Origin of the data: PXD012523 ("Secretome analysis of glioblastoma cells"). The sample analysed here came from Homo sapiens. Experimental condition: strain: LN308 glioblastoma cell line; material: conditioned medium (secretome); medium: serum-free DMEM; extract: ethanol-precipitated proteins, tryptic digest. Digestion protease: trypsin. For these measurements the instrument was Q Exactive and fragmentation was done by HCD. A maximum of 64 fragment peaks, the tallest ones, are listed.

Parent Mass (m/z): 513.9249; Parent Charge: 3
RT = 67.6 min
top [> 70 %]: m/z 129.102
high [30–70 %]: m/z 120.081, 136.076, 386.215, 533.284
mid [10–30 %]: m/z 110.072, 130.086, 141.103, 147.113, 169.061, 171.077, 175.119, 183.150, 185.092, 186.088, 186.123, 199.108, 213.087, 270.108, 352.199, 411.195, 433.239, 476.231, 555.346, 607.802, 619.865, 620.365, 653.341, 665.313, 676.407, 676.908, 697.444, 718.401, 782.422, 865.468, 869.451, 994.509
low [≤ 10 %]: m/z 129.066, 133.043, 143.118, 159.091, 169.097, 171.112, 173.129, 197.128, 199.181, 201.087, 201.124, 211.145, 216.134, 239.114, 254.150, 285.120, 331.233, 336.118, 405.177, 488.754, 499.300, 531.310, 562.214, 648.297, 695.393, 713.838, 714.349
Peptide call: LPDGYEFK(cam)FPNR (0.90)
Elemental formula: C72H102N18O20; Intensity explained: 38%; Bonds covered: 9 of 11; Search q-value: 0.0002; Organism: Homo sapiens; Precursor neutral mass: 1538.753 Da; Order taken from the database: G4-Y5, P10-N11
Fragment matches: 120.08 -> imm F; 136.08 -> imm Y; 175.12 -> y1; 183.15 -> a2; 211.15 -> b2; 270.11 -> internal PDG; 336.12 -> internal DGY; 386.22 -> y3; 433.24 -> y6++; 476.23 -> y11+++; 488.75 -> y7-H2O++; 533.28 -> y4; 562.21 -> internal PDGYE; 607.80 -> y9++; 665.31 -> y10++; 713.84 -> y11++; 718.40 -> y5; 865.47 -> y6; 994.51 -> y7